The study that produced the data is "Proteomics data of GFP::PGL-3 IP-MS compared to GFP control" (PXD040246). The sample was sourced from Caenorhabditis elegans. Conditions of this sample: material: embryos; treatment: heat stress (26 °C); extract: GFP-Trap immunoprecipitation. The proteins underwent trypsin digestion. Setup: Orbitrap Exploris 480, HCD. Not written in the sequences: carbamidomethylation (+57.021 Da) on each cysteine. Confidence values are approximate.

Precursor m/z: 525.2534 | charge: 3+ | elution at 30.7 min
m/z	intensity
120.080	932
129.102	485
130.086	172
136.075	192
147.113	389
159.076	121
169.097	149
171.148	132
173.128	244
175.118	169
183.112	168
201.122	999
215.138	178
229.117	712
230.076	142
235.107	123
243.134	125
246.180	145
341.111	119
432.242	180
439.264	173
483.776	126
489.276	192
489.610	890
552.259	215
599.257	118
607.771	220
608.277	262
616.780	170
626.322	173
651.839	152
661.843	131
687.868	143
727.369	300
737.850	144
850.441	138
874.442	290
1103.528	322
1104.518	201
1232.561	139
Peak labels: 120.080: immonium F | 129.102: y1-H2O | 130.086: y1-NH3 | 147.113: y1 | 159.076: int TG | 201.122: a2 | 215.138: int LE-CO | 229.117: b2 | 230.076: int N[Deamidated]N | 243.134: int LE | 246.180: y2 | 432.242: y4 | 552.259: y10++ | 607.771: y11-H2O++ | 608.277: y11-NH3++ | 616.780: y11++ | 626.322: y6 | 727.369: y7 | 874.442: y8 | 1103.528: y10 | 1232.561: y11
Candidate peptides: {"IDLEN[Deamidated]NFTGHGEVK": 0.55, "IDLENN[Deamidated]FTGHGEVK": 0.45}
Same sequence; the site is what is uncertain.
Protein match: Fatty acid synthase (fasn-1, P91871)
Observed mass: 1572.738 Da